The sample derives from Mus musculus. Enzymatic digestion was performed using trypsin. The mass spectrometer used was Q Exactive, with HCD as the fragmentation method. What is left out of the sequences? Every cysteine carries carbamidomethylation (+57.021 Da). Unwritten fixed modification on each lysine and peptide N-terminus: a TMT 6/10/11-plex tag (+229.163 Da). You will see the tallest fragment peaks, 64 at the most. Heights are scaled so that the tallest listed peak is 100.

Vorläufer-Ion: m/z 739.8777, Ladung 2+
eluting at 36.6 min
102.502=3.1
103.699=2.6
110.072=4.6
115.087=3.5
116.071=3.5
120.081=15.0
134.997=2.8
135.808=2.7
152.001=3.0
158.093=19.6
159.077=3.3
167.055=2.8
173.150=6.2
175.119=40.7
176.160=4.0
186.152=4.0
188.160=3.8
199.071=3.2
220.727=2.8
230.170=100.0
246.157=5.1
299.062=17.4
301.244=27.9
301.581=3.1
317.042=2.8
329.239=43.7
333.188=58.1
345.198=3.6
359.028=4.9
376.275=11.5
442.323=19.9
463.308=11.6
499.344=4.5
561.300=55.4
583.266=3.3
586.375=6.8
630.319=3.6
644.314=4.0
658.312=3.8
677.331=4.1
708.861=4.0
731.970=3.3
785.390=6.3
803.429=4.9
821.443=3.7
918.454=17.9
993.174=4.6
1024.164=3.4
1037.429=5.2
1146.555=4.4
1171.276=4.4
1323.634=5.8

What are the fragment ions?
{"y1 +R": 175.119, "y2 +A": 246.157, "y3 +S": 333.188, "y5 +LD": 561.300, "y10": 1037.429, "b1 +V": 329.239, "b2 +I": 442.323, "b3 +G": 499.344, "b4 +S": 586.375, "b6 +GC": 803.429, "b7 +N(deam)": 918.454, "y1-NH3": 158.093, "y6-H2O": 658.312, "a1": 301.244, "int SA": 159.077, "intact tag": 230.170}

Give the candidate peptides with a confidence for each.
VIGSGCN(deam)LDSAR, 99%

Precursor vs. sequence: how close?
That is an error of +0.7 ppm, since the calculated m/z is 739.8772.

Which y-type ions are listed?
y1, y2, y3, y5 and y10.

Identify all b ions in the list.
b1, b2, b3, b4, b6 and b7.

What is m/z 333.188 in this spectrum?
At m/z 333.188: y3, corresponding to the last 3 residues (SAR), charge 1+.